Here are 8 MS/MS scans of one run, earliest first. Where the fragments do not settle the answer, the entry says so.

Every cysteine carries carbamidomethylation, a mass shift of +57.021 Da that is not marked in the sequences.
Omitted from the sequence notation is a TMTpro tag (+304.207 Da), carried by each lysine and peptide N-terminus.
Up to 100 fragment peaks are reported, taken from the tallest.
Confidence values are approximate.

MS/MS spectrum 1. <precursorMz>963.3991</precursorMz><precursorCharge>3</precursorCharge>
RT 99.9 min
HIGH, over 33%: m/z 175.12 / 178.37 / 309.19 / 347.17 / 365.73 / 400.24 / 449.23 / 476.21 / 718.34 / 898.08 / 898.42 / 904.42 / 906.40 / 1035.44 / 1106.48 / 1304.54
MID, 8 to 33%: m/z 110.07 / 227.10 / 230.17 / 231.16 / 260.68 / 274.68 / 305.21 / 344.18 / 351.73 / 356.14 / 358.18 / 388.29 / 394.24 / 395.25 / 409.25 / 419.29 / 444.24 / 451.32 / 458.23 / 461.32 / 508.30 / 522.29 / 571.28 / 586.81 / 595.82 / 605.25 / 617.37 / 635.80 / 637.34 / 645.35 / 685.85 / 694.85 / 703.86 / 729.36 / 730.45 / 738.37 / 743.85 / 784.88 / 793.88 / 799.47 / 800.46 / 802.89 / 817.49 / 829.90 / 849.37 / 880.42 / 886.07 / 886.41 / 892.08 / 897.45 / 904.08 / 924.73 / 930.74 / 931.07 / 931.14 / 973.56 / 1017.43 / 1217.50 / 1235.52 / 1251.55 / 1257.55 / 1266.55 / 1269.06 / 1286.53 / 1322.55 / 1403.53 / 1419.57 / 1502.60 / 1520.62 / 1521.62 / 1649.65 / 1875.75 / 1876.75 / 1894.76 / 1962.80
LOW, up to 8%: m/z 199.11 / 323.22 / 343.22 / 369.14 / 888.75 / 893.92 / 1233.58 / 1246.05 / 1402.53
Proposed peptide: RSS[Phospho]LSPEETDS[Phospho]EAEGMLEEGDR
Match probability: 85%
Close rivals: RS[Phospho]SLSPEETDS[Phospho]EAEGMLEEGDR (10%)
The fragments leave the site open.
Peaks accounted for, assuming the first:
175.12 → y1
199.11 → internal PE-CO
227.10 → internal PE
231.16 → b1(2+)
274.68 → b2(2+)
305.21 → intact tag
309.19 → b3-H3PO4(2+)
347.17 → y3
356.14 → internal PEE
358.18 → b3(2+)
365.73 → b4-H3PO4(2+)
409.25 → b5-H3PO4(2+)
449.23 → b5-H2O(2+)
458.23 → b5(2+)
461.32 → b1
476.21 → y4
522.29 → b7-H3PO4(2+)
571.28 → b7(2+)
586.81 → b8-H3PO4(2+)
605.25 → y5
617.37 → b3-H3PO4
635.80 → b8(2+)
637.34 → b9-H3PO4(2+)
694.85 → b10-H3PO4(2+)
718.34 → y6
730.45 → b4-H3PO4
743.85 → b10(2+)
817.49 → b5-H3PO4
849.37 → y7
897.45 → b5-H2O
906.40 → y8
930.74 → precursor-H3PO4(3+)
931.07 → precursor-H3PO4(3+) M+1
1017.43 → y9-H2O
1035.44 → y9
1106.48 → y10
1217.50 → y11-H2O
1235.52 → y11
1304.54 → y12-H3PO4
1402.53 → y12
1403.53 → y12 M+1
1419.57 → y13-H3PO4
1520.62 → y14-H3PO4
1521.62 → y14-H3PO4 M+1
1649.65 → y15-H3PO4
1875.75 → y17-H3PO4
1876.75 → y17-H3PO4 M+1
1962.80 → y18-H3PO4

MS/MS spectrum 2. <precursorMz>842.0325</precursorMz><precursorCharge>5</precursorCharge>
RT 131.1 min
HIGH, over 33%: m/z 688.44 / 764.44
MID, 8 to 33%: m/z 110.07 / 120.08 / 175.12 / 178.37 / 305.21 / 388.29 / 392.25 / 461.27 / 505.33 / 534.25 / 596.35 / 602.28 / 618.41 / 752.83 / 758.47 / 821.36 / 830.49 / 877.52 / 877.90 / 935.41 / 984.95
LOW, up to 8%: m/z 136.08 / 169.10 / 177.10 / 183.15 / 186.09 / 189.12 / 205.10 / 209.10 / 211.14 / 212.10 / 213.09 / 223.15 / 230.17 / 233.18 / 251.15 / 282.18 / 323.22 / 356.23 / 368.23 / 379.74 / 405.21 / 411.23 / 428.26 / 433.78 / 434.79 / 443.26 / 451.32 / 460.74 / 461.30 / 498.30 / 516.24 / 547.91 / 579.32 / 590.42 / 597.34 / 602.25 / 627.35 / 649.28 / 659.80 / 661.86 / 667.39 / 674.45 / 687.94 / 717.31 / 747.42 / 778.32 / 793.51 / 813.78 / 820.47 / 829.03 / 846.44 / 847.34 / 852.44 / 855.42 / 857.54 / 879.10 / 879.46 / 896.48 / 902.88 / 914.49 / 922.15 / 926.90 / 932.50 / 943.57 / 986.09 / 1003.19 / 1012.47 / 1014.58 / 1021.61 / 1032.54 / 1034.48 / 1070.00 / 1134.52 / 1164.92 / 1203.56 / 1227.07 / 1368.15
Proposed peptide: SS[Phospho]PQLDPLRKS[Phospho]PTMEQAVQTASAHLPAPAPVGR
Match probability: 50%
Close rivals: SS[Phospho]PQLDPLRKSPTMEQAVQTAS[Phospho]AHLPAPAPVGR (20%); SS[Phospho]PQLDPLRKSPTMEQAVQT[Phospho]ASAHLPAPAPVGR (10%); SS[Phospho]PQLDPLRKSPT[Phospho]MEQAVQTASAHLPAPAPVGR (5%)
The fragments leave the site open.
Peaks accounted for, assuming the first:
110.07 → Imm-H
175.12 → y1
282.18 → internal LPA
305.21 → intact tag
392.25 → b1
411.23 → y4-NH3
428.26 → y4
461.27 → b2-H3PO4
579.32 → y6-NH3
596.35 → y6
667.39 → y7
747.42 → y8-NH3
764.44 → y8
855.42 → b16(3+)
877.52 → y9
879.10 → b17(3+)
914.49 → b6-H3PO4
1012.47 → b6
1014.58 → y10

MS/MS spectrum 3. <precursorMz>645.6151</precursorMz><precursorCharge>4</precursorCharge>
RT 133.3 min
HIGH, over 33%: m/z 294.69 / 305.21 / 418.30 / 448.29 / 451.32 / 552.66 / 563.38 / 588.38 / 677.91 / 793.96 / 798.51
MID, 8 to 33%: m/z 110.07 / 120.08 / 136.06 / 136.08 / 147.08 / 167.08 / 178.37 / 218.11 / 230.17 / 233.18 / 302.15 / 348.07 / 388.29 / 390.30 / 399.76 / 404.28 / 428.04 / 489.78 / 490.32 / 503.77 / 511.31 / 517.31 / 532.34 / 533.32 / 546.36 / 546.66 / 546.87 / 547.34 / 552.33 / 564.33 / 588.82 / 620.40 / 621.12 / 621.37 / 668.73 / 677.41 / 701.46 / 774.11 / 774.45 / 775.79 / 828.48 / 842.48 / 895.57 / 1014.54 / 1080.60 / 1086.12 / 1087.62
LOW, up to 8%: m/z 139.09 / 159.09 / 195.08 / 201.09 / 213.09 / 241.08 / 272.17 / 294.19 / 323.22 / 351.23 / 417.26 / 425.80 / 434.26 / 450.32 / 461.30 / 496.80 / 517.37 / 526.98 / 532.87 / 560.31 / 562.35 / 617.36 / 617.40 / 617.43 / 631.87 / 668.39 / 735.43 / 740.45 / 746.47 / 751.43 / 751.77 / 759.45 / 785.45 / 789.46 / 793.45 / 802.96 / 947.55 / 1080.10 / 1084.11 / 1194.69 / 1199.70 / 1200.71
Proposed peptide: LKELFDYS[Phospho]PPLHK
Match probability: 99%
Peaks accounted for:
110.07 → Imm-H
120.08 → Imm-F
136.08 → Imm-Y
294.69 → y2(2+)
305.21 → intact tag
351.23 → y3(2+)
390.30 → a1
399.76 → y4(2+)
418.30 → b1
425.80 → b2(2+)
448.29 → y5(2+)
451.32 → y1
490.32 → b3(2+)
546.87 → b4(2+)
562.35 → internal KE
564.33 → y7-H3PO4(2+)
588.38 → y2
620.40 → b5(2+)
621.12 → precursor-H3PO4(4+)
621.37 → precursor-H3PO4(4+) M+1
677.91 → b6(2+)
701.46 → y3
759.45 → b7(2+)
793.96 → b8-H3PO4(2+)
798.51 → y4
842.48 → b9-H3PO4(2+)
895.57 → y5
947.55 → b11-H3PO4(2+)

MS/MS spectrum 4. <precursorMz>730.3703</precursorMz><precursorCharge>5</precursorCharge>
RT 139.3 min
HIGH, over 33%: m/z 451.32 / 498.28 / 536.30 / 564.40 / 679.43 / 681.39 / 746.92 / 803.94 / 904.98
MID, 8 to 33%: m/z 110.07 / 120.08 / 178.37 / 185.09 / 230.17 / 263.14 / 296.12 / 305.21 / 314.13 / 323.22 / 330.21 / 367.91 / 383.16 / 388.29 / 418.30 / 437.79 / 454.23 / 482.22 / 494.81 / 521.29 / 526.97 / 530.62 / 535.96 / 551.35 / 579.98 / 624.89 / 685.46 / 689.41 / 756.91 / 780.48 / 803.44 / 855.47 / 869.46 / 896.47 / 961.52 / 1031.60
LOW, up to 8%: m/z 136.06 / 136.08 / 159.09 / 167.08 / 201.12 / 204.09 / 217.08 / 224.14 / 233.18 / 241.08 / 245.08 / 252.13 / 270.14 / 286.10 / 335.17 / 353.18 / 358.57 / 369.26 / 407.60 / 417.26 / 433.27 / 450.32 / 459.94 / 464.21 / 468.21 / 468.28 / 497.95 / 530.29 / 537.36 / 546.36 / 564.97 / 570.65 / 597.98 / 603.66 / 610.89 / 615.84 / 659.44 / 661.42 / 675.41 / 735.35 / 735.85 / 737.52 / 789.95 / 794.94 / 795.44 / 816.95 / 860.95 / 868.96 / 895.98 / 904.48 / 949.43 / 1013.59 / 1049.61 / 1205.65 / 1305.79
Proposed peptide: KHNLFEDNMALPSES[Phospho]VS[Phospho]SLTDLK
Match probability: 25%
Close rivals: KHNLFEDNMALPSES[Phospho]VSS[Phospho]LTDLK (25%); KHNLFEDNMALPS[Phospho]ESVS[Phospho]SLTDLK (20%); KHNLFEDNMALPS[Phospho]ESVSS[Phospho]LTDLK (15%)
The fragments leave the site open.
Peaks accounted for, assuming the first:
110.07 → Imm-H
120.08 → Imm-F
167.08 → internal PS-H2O
185.09 → internal PS
201.12 → internal SL
217.08 → internal SE
245.08 → internal ED
296.12 → internal PSE-H2O
305.21 → intact tag
314.13 → internal PSE
330.21 → b3(3+)
367.91 → b4(3+)
369.26 → b1(2+)
437.79 → b2(2+)
451.32 → y1
459.94 → b6(3+)
494.81 → b3(2+)
498.28 → b7(3+)
536.30 → b8(3+)
551.35 → b4(2+)
564.40 → y2
579.98 → b9(3+)
603.66 → b10(3+)
624.89 → b5(2+)
661.42 → y3-H2O
679.43 → y3
689.41 → b6(2+)
737.52 → b1
746.92 → b7(2+)
780.48 → y4
794.94 → b8-H2O(2+)
795.44 → b8-NH3(2+)
803.94 → b8(2+)
860.95 → b9-NH3(2+)
869.46 → b9(2+)
895.98 → b10-H2O(2+)
896.47 → b10-NH3(2+)
904.98 → b10(2+)
961.52 → b11(2+)
1049.61 → y7-H3PO4

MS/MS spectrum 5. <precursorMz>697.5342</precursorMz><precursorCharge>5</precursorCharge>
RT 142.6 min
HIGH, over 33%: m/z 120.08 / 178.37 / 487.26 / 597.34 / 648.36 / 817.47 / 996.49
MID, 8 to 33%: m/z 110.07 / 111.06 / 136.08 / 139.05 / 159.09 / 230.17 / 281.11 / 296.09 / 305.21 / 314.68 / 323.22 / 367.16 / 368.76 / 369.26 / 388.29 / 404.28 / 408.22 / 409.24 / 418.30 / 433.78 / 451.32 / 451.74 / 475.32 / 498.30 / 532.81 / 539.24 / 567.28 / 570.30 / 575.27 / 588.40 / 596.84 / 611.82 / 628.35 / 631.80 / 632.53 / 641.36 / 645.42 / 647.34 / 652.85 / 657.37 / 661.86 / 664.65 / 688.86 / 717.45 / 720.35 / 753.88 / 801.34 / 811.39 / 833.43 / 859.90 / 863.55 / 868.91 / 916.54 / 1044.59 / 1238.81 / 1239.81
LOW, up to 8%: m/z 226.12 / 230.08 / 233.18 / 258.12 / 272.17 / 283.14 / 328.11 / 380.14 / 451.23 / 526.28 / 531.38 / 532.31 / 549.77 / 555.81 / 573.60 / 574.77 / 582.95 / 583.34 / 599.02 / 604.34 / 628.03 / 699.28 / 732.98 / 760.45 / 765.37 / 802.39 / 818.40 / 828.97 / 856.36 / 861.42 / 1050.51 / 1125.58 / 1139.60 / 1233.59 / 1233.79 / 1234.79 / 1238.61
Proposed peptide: VALGDGVQLPPGDYSTT[Phospho]PGGTLFSTT[Phospho]PGGTR
Match probability: 25%
Close rivals: VALGDGVQLPPGDYSTTPGGTLFS[Phospho]TT[Phospho]PGGTR (10%); VALGDGVQLPPGDYSTTPGGT[Phospho]LFSTT[Phospho]PGGTR (10%); VALGDGVQLPPGDYS[Phospho]TTPGGTLFSTT[Phospho]PGGTR (10%); none of these (45%)
The fragments leave the site open.
Peaks accounted for, assuming the first:
120.08 → Imm-F
136.08 → Imm-Y
230.08 → internal GDG
305.21 → intact tag
367.16 → internal PPGD
404.28 → b1
475.32 → b2
487.26 → y5
570.30 → y6-H3PO4
588.40 → b3
645.42 → b4
760.45 → b5
817.47 → b6
856.36 → y8
916.54 → b7
1044.59 → b8

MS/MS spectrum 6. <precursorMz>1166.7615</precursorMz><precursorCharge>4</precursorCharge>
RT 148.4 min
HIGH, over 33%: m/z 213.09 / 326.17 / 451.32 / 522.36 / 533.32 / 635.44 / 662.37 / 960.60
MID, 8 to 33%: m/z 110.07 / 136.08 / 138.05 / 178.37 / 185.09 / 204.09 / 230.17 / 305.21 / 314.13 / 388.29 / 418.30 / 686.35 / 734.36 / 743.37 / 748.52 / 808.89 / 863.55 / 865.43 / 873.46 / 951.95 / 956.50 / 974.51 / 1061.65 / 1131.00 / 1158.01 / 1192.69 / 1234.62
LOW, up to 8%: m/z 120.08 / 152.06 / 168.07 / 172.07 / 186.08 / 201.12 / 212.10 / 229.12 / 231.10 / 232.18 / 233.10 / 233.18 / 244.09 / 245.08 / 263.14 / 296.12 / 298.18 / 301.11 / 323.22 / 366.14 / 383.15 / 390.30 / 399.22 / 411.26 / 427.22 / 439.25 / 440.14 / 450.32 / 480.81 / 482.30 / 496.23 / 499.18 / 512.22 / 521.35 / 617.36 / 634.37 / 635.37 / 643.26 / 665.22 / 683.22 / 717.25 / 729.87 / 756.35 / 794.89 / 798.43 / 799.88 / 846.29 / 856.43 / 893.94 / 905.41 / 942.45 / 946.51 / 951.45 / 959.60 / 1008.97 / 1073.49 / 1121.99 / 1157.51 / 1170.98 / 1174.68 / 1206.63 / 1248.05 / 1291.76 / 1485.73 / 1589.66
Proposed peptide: IDEPNTPYHNMIGDDEDAYS[Phospho]DS[Phospho]EGNEVMTPDILAK
Match probability: 80%
Close rivals: IDEPNTPYHNMIGDDEDAY[Phospho]SDS[Phospho]EGNEVMTPDILAK (10%); IDEPNTPYHNMIGDDEDAY[Phospho]S[Phospho]DSEGNEVMTPDILAK (5%)
The fragments leave the site open.
Peaks accounted for, assuming the first:
110.07 → Imm-H
136.08 → Imm-Y
172.07 → internal GN
185.09 → internal PD-CO
201.12 → internal EV-CO
212.10 → internal PN
213.09 → internal PD
229.12 → internal EV
233.10 → internal MT
244.09 → internal NE
245.08 → internal DE
296.12 → internal TPD-H2O
301.11 → internal EGN
305.21 → intact tag
314.13 → internal TPD
326.17 → internal PDI
383.15 → internal HNM
390.30 → a1
418.30 → b1
427.22 → internal TPDI
439.25 → internal PDIL
451.32 → y1
480.81 → y6(2+)
496.23 → internal HNMI
512.22 → internal PYHN
522.36 → y2
533.32 → b2
634.37 → a3
635.44 → y3
643.26 → internal PYHNM
662.37 → b3
686.35 → b9(2+)
734.36 → b10-H2O(2+)
743.37 → b10(2+)
748.52 → y4
756.35 → internal PYHNMI
799.88 → b11-H2O(2+)
808.89 → b11(2+)
863.55 → y5
865.43 → b12(2+)
873.46 → b5
893.94 → b13(2+)
942.45 → b14-H2O(2+)
946.51 → a6
951.45 → b14(2+)
951.95 → b14(2+) M+1
956.50 → b6-H2O
960.60 → y6
974.51 → b6
1008.97 → b15(2+)
1061.65 → y7
1073.49 → b16(2+)
1121.99 → b17-H2O(2+)
1131.00 → b17(2+)
1157.51 → b18-H2O(2+)
1158.01 → b18-NH3(2+)
1174.68 → y8-H2O
1192.69 → y8
1206.63 → a8
1234.62 → b8
1248.05 → b19(2+)
1291.76 → y9
1485.73 → b10

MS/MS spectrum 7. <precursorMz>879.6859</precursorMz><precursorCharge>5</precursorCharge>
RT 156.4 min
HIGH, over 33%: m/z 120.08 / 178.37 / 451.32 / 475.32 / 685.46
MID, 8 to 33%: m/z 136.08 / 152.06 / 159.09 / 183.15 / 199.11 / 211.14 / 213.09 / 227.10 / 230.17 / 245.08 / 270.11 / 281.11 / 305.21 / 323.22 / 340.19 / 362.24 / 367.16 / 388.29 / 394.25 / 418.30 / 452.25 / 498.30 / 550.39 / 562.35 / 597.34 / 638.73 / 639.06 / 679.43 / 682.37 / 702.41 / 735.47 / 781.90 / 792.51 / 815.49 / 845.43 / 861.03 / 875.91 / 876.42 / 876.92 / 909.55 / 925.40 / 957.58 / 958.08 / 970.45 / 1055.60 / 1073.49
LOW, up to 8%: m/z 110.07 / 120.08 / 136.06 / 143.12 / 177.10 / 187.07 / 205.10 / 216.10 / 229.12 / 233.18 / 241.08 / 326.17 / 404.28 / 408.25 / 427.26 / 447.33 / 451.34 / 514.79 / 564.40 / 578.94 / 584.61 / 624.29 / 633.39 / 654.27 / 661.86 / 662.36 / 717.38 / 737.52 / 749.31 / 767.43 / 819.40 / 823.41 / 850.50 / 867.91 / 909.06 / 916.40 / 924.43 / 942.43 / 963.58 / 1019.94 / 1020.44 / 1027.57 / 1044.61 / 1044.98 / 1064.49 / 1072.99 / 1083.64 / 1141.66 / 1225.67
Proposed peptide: GIPLPTGDTS[Phospho]PEPELLPGDPLPPPKEVINGNIK
Match probability: 75%
Close rivals: GIPLPTGDT[Phospho]SPEPELLPGDPLPPPKEVINGNIK (10%)
The fragments leave the site open.
Peaks accounted for, assuming the first:
305.21 → intact tag
362.24 → b1
447.33 → a2
451.32 → y1
475.32 → b2
564.40 → y2
638.73 → y12(3+)
685.46 → b4
735.47 → y4
909.06 → y11(2+)
957.58 → y12(2+)
1055.60 → b8
1225.67 → b10-H3PO4

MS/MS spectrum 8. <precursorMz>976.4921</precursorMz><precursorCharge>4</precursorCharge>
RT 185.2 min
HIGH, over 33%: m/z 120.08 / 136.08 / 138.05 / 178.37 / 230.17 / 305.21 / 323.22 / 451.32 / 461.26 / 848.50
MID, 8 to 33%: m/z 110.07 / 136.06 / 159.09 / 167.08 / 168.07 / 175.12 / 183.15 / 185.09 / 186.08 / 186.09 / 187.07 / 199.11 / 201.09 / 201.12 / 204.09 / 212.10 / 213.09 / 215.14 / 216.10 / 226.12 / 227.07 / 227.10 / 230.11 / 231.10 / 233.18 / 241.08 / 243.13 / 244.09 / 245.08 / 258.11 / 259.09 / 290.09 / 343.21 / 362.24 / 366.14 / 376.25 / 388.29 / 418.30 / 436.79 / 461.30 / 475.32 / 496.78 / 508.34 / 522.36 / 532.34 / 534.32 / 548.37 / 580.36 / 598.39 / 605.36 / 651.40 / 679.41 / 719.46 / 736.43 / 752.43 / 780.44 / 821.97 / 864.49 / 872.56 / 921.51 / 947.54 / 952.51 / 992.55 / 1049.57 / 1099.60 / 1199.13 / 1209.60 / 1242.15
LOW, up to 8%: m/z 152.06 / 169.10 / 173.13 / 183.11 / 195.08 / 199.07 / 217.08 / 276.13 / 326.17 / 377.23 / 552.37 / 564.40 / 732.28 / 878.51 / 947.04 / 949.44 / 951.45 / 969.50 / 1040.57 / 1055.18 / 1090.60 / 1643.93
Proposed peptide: GIGFGQGAGCLSTDTGEHLGLQFQQS[Phospho]PKPAR
Match probability: 99%
Peaks accounted for:
110.07 → Imm-H
120.08 → Imm-F
175.12 → y1
186.09 → internal GAG
305.21 → intact tag
343.21 → y3
362.24 → b1
436.79 → y5(2+)
475.32 → b2
532.34 → b3
679.41 → b4
736.43 → b5
821.97 → y12-H3PO4(2+)
864.49 → b6
872.56 → y5
878.51 → y13-H3PO4(2+)
921.51 → b7
947.04 → y14-H3PO4(2+)
947.54 → y14-H3PO4(2+) M+1
992.55 → b8
1049.57 → b9
1090.60 → y17-H3PO4(2+)
1209.60 → b10
1242.15 → y20-H3PO4(2+)

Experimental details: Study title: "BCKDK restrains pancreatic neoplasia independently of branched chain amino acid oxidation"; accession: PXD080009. Source species: Mus musculus. Experimental condition: material: pancreas tissue; extract: phosphopeptide enrichment (Fe-NTA). The protein sample was treated with trypsin for digestion. The instrument in this experiment was Orbitrap Fusion Lumos; ions were fragmented by HCD.